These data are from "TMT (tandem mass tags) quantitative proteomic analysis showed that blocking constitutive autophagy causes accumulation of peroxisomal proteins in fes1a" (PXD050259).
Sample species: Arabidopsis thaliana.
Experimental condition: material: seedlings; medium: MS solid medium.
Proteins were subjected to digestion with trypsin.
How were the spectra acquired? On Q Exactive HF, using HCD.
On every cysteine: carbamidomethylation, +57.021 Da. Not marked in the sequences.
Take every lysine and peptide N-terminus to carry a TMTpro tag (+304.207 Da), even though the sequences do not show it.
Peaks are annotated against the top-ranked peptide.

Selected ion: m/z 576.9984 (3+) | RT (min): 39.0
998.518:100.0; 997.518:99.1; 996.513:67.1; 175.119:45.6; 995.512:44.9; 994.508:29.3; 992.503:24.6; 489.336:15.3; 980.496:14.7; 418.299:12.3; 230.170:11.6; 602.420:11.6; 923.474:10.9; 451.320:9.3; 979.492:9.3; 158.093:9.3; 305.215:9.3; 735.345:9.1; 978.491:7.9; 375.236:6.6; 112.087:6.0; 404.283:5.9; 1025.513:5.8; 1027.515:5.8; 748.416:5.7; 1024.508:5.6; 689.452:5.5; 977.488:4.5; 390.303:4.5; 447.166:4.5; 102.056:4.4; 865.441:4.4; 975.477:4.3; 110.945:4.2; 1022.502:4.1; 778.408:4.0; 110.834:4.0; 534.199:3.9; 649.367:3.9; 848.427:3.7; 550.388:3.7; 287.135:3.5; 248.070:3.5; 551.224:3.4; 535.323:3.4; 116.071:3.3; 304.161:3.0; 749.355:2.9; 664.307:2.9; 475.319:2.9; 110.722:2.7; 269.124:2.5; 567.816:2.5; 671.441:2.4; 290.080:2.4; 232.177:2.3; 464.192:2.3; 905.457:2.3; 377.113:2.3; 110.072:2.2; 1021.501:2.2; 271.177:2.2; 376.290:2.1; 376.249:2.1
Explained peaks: immonium E (102.06), tag ion (305.22), b1 (376.25), y1 (451.32), b2 (475.32), y2 (550.39), b5 (748.42)
Candidate: AVSEGM(+15.99)VGQVK, 70%; alternatively none of these, 30%
Another precursor seems to contribute: LAISCER (2+, m/z 576.82): y1 (175.12), y2 (304.16), y3 (464.19), b2 (489.34), y4 (551.22), b3 (602.42), y5 (664.31), b4 (689.45), y6 (735.35)